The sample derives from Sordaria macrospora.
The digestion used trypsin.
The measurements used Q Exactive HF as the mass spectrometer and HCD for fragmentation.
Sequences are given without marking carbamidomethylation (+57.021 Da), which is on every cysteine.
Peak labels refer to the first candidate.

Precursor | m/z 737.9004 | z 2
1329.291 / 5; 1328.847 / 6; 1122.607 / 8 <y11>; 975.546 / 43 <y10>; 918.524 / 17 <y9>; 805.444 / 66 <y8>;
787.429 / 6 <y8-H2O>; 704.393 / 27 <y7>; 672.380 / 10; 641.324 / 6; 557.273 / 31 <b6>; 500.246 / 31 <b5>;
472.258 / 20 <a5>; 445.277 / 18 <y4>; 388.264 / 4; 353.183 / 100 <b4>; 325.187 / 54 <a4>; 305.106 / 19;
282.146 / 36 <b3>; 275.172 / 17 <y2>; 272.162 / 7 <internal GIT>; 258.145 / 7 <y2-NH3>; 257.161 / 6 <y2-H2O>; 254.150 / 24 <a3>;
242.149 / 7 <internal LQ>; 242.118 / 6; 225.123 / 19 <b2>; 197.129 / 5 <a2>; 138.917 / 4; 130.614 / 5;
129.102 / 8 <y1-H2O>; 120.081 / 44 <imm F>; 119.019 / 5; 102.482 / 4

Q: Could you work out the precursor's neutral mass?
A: 1473.786 Da [(m/z − 1.00728) × 2].

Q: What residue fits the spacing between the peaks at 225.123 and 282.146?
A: The spacing of 57.023 matches glycine (G), whose residue mass is 57.021.

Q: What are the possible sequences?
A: [Gln->pyro-Glu]-QLGAFGITGTTGLQK
Est. probability: 99%

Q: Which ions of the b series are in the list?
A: b2, b3, b4, b5 and b6.

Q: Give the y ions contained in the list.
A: y2, y4, y7, y8, y9, y10 and y11.

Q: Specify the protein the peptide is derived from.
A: ABC transporter domain-containing protein (SMACR_00638, A0A8S8ZE05), residues 630 to 644.

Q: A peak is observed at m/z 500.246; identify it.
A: What appears at m/z 500.246 is b5, namely the first 5 residues (QLGAF), charge 1+.